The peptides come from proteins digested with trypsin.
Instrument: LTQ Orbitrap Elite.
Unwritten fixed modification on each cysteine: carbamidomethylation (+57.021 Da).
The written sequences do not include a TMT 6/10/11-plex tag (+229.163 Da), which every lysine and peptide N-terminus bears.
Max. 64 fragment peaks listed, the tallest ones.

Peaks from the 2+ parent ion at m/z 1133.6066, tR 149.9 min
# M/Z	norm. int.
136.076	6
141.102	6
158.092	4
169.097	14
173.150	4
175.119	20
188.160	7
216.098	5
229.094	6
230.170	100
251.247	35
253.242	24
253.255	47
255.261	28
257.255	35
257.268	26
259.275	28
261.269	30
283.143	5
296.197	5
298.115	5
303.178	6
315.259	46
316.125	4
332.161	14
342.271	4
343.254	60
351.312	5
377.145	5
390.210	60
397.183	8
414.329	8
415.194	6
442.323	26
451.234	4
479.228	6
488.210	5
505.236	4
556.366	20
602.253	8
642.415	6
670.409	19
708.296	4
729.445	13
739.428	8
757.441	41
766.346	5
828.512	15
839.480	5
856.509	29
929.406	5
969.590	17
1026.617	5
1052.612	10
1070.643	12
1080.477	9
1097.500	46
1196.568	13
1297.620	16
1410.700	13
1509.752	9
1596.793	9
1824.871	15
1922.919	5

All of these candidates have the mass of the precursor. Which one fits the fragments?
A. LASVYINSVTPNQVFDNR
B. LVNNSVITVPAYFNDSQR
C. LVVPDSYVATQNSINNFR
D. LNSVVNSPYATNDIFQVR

Best fit: B
How many b and y ions does each candidate match? 2 for A, 19 for B, 4 for C and 4 for D.

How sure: confident
Peak assignments: 136.08 (immonium Y), 141.10 (internal PA-CO), 158.09 (y1-NH3+), 169.10 (internal PA), 175.12 (y1+), 216.10 (internal SQ), 229.09 (internal NN), 230.17 (cleaved tag), 298.12 (internal NNS-H2O), 303.18 (y2+), 315.26 (a1+), 316.13 (internal NNS), 332.16 (internal PAY), 343.25 (b1+), 377.15 (internal FND), 390.21 (y3+), 414.33 (a2+), 415.19 (internal VNNS), 442.32 (b2+), 479.23 (internal PAYF), 488.21 (y4-NH3+), 505.24 (y4+), 556.37 (b3+), 602.25 (y5-NH3+), 642.42 (a4+), 670.41 (b4+), 708.30 (internal PAYFND), 729.45 (a5+), 739.43 (b5-H2O+), 757.44 (b5+), 766.35 (y6+), 828.51 (a6+), 839.48 (b6-NH3+), 856.51 (b6+), 929.41 (y7+), 969.59 (b7+), 1070.64 (b8+), 1080.48 (y9-NH3+), 1097.50 (y9+), 1196.57 (y10+), 1297.62 (y11+), 1410.70 (y12+), 1596.79 (y14+)